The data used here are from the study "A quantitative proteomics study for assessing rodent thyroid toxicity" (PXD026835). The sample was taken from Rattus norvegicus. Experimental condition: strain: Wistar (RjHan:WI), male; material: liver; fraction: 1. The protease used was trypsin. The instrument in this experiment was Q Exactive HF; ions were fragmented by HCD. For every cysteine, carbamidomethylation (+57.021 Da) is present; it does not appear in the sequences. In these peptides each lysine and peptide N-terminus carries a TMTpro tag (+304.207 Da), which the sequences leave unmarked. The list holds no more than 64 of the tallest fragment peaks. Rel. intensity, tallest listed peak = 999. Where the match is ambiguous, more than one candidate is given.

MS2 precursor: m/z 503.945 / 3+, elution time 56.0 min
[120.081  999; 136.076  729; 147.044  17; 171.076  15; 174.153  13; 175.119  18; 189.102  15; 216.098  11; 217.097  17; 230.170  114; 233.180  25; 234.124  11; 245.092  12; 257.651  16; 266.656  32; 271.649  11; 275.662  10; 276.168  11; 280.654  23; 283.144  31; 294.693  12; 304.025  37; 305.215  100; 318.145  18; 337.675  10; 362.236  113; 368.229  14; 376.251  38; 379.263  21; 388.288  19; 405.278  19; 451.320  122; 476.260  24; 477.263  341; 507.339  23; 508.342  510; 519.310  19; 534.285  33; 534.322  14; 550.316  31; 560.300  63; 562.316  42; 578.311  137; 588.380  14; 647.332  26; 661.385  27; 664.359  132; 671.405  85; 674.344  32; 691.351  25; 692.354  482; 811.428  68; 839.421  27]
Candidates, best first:
1. GDTNFYGK	0.99
Formula: C56[13C]14H106N12[15N]4O20
Explained intensity: 83%
Bond coverage: 7 of 7
Organism: Rattus norvegicus
Fragment annotation:
m/z 451.320: y1
m/z 508.342: y2
m/z 671.405: y3
m/z 362.236: b1
m/z 477.263: b2
m/z 578.311: b3
m/z 692.354: b4
m/z 839.421: b5
m/z 560.300: b3-H2O
m/z 674.344: b4-H2O
m/z 550.316: a3
m/z 664.359: a4
m/z 811.428: a5
m/z 216.098: TN internal
m/z 120.081: imm F
m/z 136.076: imm Y
m/z 305.215: cleaved tag